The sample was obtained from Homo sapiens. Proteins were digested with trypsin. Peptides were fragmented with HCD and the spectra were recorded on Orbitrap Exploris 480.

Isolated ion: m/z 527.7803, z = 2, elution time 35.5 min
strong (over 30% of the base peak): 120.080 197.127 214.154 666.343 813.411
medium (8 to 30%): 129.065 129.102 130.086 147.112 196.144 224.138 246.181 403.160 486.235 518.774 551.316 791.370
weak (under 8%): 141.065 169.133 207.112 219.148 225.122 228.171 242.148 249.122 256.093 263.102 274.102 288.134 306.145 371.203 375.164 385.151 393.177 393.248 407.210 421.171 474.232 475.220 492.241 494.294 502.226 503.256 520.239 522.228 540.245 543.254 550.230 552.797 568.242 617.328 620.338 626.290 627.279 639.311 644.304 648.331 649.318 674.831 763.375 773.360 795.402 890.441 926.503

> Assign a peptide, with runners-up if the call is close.
QIFN[+0.9840]GTFVK (confidence 0.99)

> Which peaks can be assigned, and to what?
120.080 [immonium F], 666.343 [y6], 214.154 [a2], 813.411 [y7], 147.112 [y1], 551.316 [y5], 518.774 [p-H2O^2+], 224.138 [b2-H2O], 130.086 [y1-NH3], 246.181 [y2], 129.102 [y1-H2O], 791.370 [b7-H2O], 486.235 [b4-H2O], 421.171 [FN[+0.9840]GT internal], 644.304 [b6-H2O], 393.248 [y3], 242.148 [b2], 649.318 [y6-NH3], 494.294 [y4], 648.331 [y6-H2O], 274.102 [N[+0.9840]GT internal], 256.093 [N[+0.9840]GT-H2O internal], 795.402 [y7-H2O], 371.203 [b3-H2O], 288.134 [GTF-H2O internal], 225.122 [b2-NH3], 890.441 [b8-H2O], 263.102 [FN[+0.9840] internal], 249.122 [TF internal], 407.210 [y7^2+], 228.171 [y2-H2O], 926.503 [y8], 306.145 [GTF internal], 543.254 [b5-H2O]

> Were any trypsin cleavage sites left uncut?
None present.

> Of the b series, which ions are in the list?
b2.

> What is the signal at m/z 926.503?
m/z: 926.503 | Ion: y8 | Description: the last 8 residues (IFNGTFVK), charge 1+

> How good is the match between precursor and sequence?
The error is -3.3 ppm, given a calculated m/z of 527.7820.